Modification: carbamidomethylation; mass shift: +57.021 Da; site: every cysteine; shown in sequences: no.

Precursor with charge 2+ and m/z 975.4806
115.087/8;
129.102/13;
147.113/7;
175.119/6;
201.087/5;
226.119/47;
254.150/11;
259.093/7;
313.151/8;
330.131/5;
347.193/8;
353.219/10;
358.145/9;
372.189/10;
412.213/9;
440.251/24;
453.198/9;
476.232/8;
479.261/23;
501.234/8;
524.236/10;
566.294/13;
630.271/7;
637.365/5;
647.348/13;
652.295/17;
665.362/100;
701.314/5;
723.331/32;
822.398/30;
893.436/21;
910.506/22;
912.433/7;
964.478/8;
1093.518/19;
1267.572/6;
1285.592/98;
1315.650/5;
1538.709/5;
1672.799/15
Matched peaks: y14 (1285.59), b6 (566.29), b7 (665.36), y14-H2O (1267.57), b7-H2O (647.35), a7 (637.37), internal PGV (254.15), internal SPQ (313.15), internal EEA (330.13), internal PPEE (453.20), internal PQPGV (479.26), internal PPEEA (524.24)
Sequence: VSPQPGVPPEEAGAAVAAESS
ID confidence: 60%
Other candidates: other (40%)
Precursor neutral mass: 1948.947 Da

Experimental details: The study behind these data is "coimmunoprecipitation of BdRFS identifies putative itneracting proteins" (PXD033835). Sample origin: Brachypodium distachyon. Sample details: material: leaf; health: healthy; extract: co-immunoprecipitation eluate, in-gel trypsin digest. Proteolysis: trypsin. The measurements were made on Q Exactive HF. Note that fragments of known charge are reported as if singly charged.